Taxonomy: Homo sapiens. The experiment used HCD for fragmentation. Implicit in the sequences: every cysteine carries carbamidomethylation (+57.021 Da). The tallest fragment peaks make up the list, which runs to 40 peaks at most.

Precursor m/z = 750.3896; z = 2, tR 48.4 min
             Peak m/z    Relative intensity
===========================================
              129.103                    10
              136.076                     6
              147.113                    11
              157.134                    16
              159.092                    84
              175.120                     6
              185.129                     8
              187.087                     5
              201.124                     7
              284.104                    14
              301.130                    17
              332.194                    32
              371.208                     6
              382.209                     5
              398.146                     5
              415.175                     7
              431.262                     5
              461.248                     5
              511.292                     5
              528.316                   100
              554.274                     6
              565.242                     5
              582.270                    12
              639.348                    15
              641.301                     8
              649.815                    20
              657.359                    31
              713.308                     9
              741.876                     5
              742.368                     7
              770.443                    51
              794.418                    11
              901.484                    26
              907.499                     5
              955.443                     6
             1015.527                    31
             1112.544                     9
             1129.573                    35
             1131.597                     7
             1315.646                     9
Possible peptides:
  ALWNNMLEPVGQK (prob. 99%)
PTMs: none
Chemical formula: C67H106N18O19S
Calculated mass: 1498.7602 Da
Precursor mass error: +2.9 ppm
Intensity explained: 85%
Bond coverage: 10 of 12
Taxon: Homo sapiens
Residues whose order the peaks leave open: A1-L2, G11-Q12
Annotated peaks:
y1-18: 129.103
y1: 147.113
a2: 157.134
imm W: 159.092
b2: 185.129
WN internal: 301.130
y3: 332.194
b3: 371.208
PVGQ internal: 382.209
WNN internal: 415.175
y4: 431.262
y5-17: 511.292
y5: 528.316
b5-17: 582.270
y6-18: 639.348
y11-17^2: 649.815
y6: 657.359
b6-17: 713.308
prec-17^2: 741.876
y7: 770.443
y8: 901.484
b8-17: 955.443
y9: 1015.527
y10-17: 1112.544
y10: 1129.573
y11: 1315.646